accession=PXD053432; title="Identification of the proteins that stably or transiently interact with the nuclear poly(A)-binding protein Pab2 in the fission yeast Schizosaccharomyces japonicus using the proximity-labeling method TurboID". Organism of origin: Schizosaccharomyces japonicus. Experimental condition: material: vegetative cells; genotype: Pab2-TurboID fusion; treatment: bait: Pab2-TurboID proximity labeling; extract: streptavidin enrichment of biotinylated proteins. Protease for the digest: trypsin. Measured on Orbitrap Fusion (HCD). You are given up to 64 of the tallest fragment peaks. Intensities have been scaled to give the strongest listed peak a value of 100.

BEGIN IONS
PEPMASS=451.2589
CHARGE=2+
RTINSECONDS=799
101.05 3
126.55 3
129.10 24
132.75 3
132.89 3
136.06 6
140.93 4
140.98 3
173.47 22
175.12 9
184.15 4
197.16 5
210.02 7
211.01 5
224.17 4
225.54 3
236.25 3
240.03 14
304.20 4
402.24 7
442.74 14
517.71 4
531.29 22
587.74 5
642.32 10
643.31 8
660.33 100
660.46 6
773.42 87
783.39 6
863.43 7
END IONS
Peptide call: KLEEINR (99%)
Calculated mass: 900.5029 Da
Mass error: +0.4 ppm
Matched intensity: 65%
Bond coverage: 5 of 6
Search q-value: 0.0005
Organism: Schizosaccharomyces japonicus
Order not fixed by the main ion series: I5-N6
Fragment ions: [(175.12, "y1"), (224.17, "b2-H2O"), (402.24, "y3"), (442.74, "precursor-NH3^2+"), (531.29, "y4"), (642.32, "y5-H2O"), (643.31, "y5-NH3"), (660.33, "y5"), (773.42, "y6")]